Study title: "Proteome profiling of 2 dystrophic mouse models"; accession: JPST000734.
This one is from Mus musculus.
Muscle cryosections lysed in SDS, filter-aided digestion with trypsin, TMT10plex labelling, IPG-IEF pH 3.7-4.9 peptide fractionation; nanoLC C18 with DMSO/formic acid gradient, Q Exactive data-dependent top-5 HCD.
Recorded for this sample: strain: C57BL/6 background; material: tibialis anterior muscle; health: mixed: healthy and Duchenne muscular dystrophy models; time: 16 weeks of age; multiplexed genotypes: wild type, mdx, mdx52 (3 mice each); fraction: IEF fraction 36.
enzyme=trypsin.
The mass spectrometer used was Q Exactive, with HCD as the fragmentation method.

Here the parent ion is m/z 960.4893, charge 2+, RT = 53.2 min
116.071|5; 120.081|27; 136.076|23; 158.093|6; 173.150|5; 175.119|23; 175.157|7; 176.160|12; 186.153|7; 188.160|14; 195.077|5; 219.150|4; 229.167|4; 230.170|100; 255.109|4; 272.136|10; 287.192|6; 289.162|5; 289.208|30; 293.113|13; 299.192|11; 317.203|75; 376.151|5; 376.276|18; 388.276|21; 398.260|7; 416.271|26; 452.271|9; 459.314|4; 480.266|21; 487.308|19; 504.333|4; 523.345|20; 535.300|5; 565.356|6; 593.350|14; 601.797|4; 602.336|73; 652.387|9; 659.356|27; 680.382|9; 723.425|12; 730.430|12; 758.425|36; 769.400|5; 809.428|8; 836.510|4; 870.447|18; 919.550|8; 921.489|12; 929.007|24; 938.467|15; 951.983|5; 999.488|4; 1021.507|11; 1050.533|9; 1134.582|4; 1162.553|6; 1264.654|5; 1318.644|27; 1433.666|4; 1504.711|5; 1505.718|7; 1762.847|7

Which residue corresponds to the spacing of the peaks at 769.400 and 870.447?
The residue matching the gap of 101.047 is threonine (T), residue mass 101.048.

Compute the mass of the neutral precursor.
The neutral mass is 1918.964 Da, from (m/z − 1.00728) × 2.

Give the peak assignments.
imm. F at 120.081, imm. Y at 136.076, y1-NH3 at 158.093, y1 at 175.119, tag ion at 230.170, y2-NH3 at 272.136, y2 at 289.162, a1 at 289.208, internal-YE at 293.113, b1 at 317.203, a2 at 388.276, b2-H2O at 398.260, b2 at 416.271, a3 at 459.314, b3 at 487.308, y4 at 535.300, b4 at 602.336, b5 at 659.356, a6 at 730.430, b6 at 758.425, y6 at 769.400, y7 at 870.447, b7 at 921.489, p-NH3^2+ at 951.983, y8 at 999.488, b8 at 1050.533, y9 at 1162.553, y11 at 1318.644, y12 at 1433.666, y13 at 1504.711, y13 isotope at 1505.718

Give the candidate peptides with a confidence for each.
{"(tmt)-SVADGVYETSFFVNR": 0.99}

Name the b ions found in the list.
b1, b2, b3, b4, b5, b6, b7 and b8.

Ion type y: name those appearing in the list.
y1, y2, y4, y6, y7, y8, y9, y11, y12 and y13.